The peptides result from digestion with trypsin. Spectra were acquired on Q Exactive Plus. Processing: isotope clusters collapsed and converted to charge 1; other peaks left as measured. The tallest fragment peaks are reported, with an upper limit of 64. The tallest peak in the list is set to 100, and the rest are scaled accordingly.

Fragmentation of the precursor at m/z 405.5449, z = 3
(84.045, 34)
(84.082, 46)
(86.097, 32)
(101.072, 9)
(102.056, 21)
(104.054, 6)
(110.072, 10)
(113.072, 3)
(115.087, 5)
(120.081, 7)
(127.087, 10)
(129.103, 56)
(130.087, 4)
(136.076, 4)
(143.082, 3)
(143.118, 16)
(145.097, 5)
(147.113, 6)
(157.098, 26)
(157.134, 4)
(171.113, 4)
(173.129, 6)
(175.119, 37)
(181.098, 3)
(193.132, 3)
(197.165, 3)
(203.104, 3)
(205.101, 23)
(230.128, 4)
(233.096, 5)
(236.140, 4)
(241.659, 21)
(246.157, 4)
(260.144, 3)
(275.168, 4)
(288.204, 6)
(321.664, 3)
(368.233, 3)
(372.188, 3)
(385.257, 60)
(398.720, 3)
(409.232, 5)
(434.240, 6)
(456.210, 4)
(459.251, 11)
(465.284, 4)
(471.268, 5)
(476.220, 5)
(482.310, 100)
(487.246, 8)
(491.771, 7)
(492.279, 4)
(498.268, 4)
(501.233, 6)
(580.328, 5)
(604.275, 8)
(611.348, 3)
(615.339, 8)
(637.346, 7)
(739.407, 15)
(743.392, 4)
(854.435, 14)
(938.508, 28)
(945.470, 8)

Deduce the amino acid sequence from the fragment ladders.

Precursor at m/z 405.5449 and 3+, hence neutral mass 1213.613 Da.

y series read C-terminus first; origin at water plus a proton (19.018):
y1 175.119: +156.101 = R
y2 288.204: +113.085 = L/I
y3 385.257: +97.053 = P
y4 482.310: +97.053 = P
y5 611.348: +129.038 = E
y6 739.407: +128.059 = Q
y7 854.435: +115.028 = D
How far from the last y ion to MH+? 360.19 = a gap, left open

b series, read from the N-terminus, starting from a proton (1.007):
b2 233.096: +232.089 = maybe M + T; order not shown
b4 476.220: +243.124 = maybe D + K, or R + S; order not shown
b5 604.275: +128.055 = Q

Between the cleavages of b 233.096 and y 854.435, by the precursor mass: 128.10 = K

Reading, N- to C-terminus: [232.089 Da]KDQEPPLR (unresolved stretches are given as masses). Each L may be isoleucine.

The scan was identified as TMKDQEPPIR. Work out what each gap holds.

232.089: TM, 232.088 by calculation
Whole peptide: calculated 1213.613 Da, measured 1213.613.

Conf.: very high, 99%
Ions assigned: 175.119 -> y1 | 288.204 -> y2 | 385.257 -> y3 | 193.132 -> y3++ | 482.310 -> y4 | 241.659 -> y4++ | 611.348 -> y5 | 739.407 -> y6 | 854.435 -> y7 | 491.771 -> y8++ | 233.096 -> b2 | 181.098 -> b3++ | 476.220 -> b4 | 604.275 -> b5 | 368.233 -> y3-NH3 | 465.284 -> y4-NH3 | 205.101 -> a2 | 260.144 -> internal MK | 372.188 -> internal KDQ | 501.233 -> internal KDQE | 84.045 -> E-H2O immonium | 84.082 -> K-NH3 immonium | 86.097 -> L/I immonium | 101.072 -> Q immonium | 102.056 -> E immonium | 104.054 -> M immonium